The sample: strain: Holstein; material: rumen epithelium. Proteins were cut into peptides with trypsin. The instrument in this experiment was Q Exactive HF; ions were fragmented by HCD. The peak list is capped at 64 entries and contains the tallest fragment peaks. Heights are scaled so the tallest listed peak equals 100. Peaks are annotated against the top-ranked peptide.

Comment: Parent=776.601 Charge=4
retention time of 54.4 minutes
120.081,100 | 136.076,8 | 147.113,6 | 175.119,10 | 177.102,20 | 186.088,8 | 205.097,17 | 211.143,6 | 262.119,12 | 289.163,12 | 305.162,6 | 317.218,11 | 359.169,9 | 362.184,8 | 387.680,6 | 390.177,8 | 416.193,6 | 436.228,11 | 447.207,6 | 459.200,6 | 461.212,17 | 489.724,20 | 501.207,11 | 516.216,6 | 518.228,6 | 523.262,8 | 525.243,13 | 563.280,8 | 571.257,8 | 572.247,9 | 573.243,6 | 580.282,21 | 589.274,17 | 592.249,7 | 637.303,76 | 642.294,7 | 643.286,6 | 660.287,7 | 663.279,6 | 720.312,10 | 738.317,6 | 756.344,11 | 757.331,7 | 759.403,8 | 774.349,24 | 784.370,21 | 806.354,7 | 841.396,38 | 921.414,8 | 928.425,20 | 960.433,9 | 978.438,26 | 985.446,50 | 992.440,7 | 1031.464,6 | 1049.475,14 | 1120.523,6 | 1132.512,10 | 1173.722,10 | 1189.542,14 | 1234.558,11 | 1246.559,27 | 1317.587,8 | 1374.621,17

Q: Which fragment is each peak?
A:
- y1, 175.119
- y3, 289.163
- y4, 436.228
- y5, 523.262
- y6, 580.282
- y7, 637.303
- y8, 784.370
- y9, 841.396
- y10, 928.425
- y11, 985.446
- y12, 1132.512
- y13, 1189.542
- y14, 1246.559
- y15, 1317.587
- y16, 1374.621
- y23 2+, 992.440
- b2, 186.088
- b5, 461.212
- b6, 518.228
- b7, 589.274
- b10, 774.349
- b11, 921.414
- b12, 978.438
- b13, 1049.475
- b14, 1120.523
- b16, 1234.558
- b6-NH3, 501.207
- b7-H2O, 571.257
- b7-NH3, 572.247
- b8-H2O, 642.294
- b8-NH3, 643.286
- b10-H2O, 756.344
- b10-NH3, 757.331
- b12-H2O, 960.433
- b13-H2O, 1031.464
- internal GF-CO, 177.102
- internal GF, 205.097
- internal GFG, 262.119
- imm(F), 120.081

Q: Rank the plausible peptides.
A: QGAGFGAAGGFGAAGGFGSGFGAGGFGSGFGGSFGGR
P(correct): 0.99
Not ruled out: nothing close

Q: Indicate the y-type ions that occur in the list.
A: y1, y3, y4, y5, y6, y7, y8, y9, y10, y11, y12, y13, y14, y15, y16 and y23.

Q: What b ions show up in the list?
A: b2, b5, b6, b7, b10, b11, b12, b13, b14 and b16.

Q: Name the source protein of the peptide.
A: KRT4 protein (KRT4, A4IFP2), residues 70 to 106.

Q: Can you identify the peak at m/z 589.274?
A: It is b7 at m/z 589.274: the first 7 residues (QGAGFGA), charge 1+.